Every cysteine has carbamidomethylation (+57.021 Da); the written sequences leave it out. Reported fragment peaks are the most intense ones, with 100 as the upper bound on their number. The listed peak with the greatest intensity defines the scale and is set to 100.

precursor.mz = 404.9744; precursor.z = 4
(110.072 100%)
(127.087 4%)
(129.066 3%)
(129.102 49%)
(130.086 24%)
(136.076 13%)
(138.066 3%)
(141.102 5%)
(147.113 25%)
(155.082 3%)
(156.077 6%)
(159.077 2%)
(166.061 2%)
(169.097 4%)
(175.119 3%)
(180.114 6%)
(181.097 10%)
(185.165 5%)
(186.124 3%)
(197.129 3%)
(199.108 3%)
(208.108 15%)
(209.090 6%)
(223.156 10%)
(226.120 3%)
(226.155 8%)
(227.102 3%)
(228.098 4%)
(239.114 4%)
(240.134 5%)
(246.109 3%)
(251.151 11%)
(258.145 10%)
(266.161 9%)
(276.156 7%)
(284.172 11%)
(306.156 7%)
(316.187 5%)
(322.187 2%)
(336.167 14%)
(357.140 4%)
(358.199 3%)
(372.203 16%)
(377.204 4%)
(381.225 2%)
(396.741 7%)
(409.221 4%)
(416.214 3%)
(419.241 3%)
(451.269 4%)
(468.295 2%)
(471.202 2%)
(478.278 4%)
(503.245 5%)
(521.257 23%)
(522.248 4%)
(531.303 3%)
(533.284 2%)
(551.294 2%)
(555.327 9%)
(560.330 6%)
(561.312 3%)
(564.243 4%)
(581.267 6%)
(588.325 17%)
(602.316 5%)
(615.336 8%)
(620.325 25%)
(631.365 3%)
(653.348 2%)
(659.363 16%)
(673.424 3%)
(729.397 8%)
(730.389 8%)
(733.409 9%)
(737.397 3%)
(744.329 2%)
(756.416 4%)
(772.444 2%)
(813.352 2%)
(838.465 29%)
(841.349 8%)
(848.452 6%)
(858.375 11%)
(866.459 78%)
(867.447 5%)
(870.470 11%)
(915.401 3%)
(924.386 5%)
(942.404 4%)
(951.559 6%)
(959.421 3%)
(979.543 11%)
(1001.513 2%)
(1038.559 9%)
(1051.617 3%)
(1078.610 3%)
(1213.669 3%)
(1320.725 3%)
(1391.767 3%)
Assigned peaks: 147.11 y1; 276.16 y2; 377.20 y3; 521.26 y5; 620.33 y6; 733.41 y7; 870.47 y8; 1038.56 y10; 1320.73 y13; 1391.77 y14; 226.12 b2; 129.10 y1-H2O; 130.09 y1-NH3; 258.15 y2-H2O; 416.21 y4-H2O; 503.25 y5-H2O; 602.32 y6-H2O; 208.11 b2-H2O; 209.09 b2-NH3; 336.17 b4-H2O; 561.31 b6-H2O; 730.39 b8-NH3; 866.46 b9-H2O; 867.45 b9-NH3; 979.54 b10-H2O; 1078.61 b11-H2O; 127.09 internal GP-CO; 129.07 internal AG; 141.10 internal PA-CO; 155.08 internal GP; 159.08 internal GT; 169.10 internal PA; 223.16 internal HI-CO; 226.16 internal PK; 228.10 internal SGT-H2O; 246.11 internal SGT; 251.15 internal HI; 306.16 internal PAH; 322.19 internal AHI; 419.24 internal PAHI; 451.27 internal PAGPK; 531.30 internal PKPAH; 110.07 immonium H
Shortlist: {"QPAGPKPAHIVSGTEK": "99%"}
Modified residues: none
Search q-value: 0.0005

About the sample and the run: Species in the dataset: Spodoptera frugiperda and Trichoplusia ni. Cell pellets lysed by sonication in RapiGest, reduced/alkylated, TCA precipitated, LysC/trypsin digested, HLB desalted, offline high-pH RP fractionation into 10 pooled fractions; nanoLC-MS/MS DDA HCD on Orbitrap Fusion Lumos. Conditions of this sample: strain: Sf21; material: cells; extract: tryptic peptides, high pH reversed-phase prefractionated; method: MaxQuant Andromeda peak list, HCD FTMS. Proteins were digested with trypsin. Fragment peaks have been charge-reduced to 1+ wherever their charge could be determined.